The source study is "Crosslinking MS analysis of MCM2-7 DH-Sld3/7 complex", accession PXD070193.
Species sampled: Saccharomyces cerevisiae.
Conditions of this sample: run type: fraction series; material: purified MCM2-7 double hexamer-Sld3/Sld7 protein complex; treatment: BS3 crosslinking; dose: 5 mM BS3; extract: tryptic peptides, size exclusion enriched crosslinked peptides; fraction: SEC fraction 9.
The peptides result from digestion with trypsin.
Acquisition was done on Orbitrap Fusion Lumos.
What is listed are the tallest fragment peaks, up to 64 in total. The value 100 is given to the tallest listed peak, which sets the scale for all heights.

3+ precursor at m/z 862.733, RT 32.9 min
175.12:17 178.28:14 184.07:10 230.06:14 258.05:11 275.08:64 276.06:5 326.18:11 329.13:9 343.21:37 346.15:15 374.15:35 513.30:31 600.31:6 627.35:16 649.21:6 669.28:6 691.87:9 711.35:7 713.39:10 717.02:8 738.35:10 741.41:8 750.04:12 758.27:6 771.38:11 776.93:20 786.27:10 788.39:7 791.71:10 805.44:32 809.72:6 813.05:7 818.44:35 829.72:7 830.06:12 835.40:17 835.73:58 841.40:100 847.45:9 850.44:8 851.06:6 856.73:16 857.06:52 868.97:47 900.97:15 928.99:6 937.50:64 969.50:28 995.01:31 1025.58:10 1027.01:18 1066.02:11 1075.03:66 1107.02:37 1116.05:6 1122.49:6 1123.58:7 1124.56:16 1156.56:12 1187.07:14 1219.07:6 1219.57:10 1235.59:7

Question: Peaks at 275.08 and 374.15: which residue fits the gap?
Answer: Observed difference: 99.07. Matching residue: valine (V). Residue mass: 99.07.

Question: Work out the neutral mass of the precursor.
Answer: Taking the proton mass 1.00728 off the m/z and then multiplying by 3 gives 2585.177 Da.

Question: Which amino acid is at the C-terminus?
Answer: R (arginine).

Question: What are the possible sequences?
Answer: C(cam)NVC(cam)DHTM(ox)AVEIDRGVIQEPAR - 0.99

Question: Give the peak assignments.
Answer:
y1	175.12
b2-NH3	258.05
b2	275.08
internal C(cam)D	276.06
y3-NH3	326.18
y3	343.21
a3	346.15
b3	374.15
y9++	513.30
y5	600.31
y11++	627.35
b5	649.21
y12++	691.87
y6	713.39
y19+++	738.35
y13++	741.41
a6	758.27
y20+++	771.38
y14++	776.93
b6	786.27
y15-CH4SO++	818.44
parent-CH4SO+++	841.40
y15++	850.44
parent-H2O+++	856.73
parent-NH3+++	857.06
y16-CH4SO++	868.97
y16++	900.97
y17-CH4SO++	937.50
y17++	969.50
y18-CH4SO++	995.01
y9	1025.58
y18++	1027.01
y19-CH4SO++	1075.03
y19++	1107.02
b19++	1122.49
y10-NH3	1123.58
y20-CH4SO++	1124.56
y20++	1156.56